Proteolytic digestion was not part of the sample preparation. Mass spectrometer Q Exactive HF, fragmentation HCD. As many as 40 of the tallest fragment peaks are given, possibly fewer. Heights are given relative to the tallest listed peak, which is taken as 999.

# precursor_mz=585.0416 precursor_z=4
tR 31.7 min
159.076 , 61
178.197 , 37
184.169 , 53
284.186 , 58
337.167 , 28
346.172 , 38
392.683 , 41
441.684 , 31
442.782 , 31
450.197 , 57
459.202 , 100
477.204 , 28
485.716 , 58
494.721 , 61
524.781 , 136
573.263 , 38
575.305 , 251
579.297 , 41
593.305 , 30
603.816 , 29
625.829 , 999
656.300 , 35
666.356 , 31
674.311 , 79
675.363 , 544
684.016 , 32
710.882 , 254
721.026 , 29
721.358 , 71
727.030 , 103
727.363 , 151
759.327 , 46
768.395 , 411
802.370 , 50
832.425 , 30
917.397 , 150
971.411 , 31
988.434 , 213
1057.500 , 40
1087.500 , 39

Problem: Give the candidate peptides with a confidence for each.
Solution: GTERETQDAVTTGIREPSRFS [firm]

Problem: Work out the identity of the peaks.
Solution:
ion	m/z
y11++	625.829
y12++	675.363
y14++	768.395
y13++	710.882
y10++	575.305
b9+	988.434
y19+++ iso1	727.363
b8+	917.397
y9++	524.781
y19+++	727.030
b8++	459.202
b6+	674.311
b2+	159.076
b9++	494.721
b9-H2O++	485.716
b8-H2O++	450.197
b7+	802.370
b7-H2O++	392.683
b10+	1087.500
b5+	573.263
b6-H2O+	656.300
y18+++	684.016
b9-NH3+	971.411
y12-H2O++	666.356
y15++	832.425
y5+	593.305

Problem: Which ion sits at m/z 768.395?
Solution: The annotation at m/z 768.395 is y14++, which stands for the last 14 residues (DAVTTGIREPSRFS), charge 2+.

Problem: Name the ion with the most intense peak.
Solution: Assignment for m/z 625.829: y11++, i.e. the last 11 residues (TTGIREPSRFS), charge 2+.